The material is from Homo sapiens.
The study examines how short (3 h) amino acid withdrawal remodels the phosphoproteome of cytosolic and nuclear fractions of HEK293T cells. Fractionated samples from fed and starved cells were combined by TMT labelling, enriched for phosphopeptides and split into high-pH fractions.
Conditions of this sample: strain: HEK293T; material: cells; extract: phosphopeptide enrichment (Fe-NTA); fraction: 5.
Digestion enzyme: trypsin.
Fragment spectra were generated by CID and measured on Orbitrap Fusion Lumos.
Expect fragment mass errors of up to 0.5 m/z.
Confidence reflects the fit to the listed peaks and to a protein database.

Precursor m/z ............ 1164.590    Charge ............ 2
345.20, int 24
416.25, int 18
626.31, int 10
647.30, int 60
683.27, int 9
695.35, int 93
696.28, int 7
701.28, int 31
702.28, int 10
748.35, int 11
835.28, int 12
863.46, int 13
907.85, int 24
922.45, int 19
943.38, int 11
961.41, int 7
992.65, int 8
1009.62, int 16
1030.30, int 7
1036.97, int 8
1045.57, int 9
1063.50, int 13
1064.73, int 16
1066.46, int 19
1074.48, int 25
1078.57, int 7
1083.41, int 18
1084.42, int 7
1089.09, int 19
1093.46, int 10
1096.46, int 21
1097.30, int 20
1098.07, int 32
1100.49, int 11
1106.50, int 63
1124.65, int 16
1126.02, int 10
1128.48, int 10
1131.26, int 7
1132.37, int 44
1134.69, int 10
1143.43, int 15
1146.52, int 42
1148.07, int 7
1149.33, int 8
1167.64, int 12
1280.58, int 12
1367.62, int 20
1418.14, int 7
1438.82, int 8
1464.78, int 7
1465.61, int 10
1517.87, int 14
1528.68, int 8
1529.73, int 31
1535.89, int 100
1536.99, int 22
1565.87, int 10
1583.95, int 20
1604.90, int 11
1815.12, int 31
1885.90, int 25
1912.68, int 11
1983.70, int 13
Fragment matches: 345.20 b(1) | 416.25 b(2) | 626.31 b(4) | 647.30 y(4) | 695.35 b(5)-H3PO4 | 696.28 b(5)-H3PO4 isotope | 748.35 y(5) | 835.28 y(6) | 863.46 b(7)-H3PO4 | 922.45 y(7) | 943.38 b(7)-H2O | 961.41 b(7) | 992.65 y(18)++ | 1009.62 y(8) | 1030.30 b(8)-H2O | 1063.50 b(9)-H3PO4 | 1078.57 y(9)-H2O | 1096.46 y(9) | 1134.69 b(10)-H3PO4 | 1143.43 b(9)-H2O | 1149.33 y(10)-H2O | 1167.64 y(10) | 1280.58 y(11) | 1367.62 y(12) | 1438.82 y(13) | 1465.61 a(13) | 1517.87 y(14)-H2O | 1535.89 y(14) | 1536.99 y(14) isotope | 1583.95 b(15)-H3PO4 | 1604.90 y(15)-H3PO4 | 1815.12 y(17)-H3PO4 | 1885.90 y(18)-H3PO4 | 1912.68 y(17)
Call: (+229.16)-DAPIS(+79.97)PASIASSSSTPSSK(+229.16)
Reliability: 0.99
Monoisotopic mass: 2327.1663 Da
Matched intensity: 56%
Bonds covered: 14 of 18
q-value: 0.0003
From protein: Transducin-like enhancer protein 4 (TLE4, Q04727)
Position in protein: 288-306
Protein's organism: Homo sapiens
Measured neutral mass: 2327.165 Da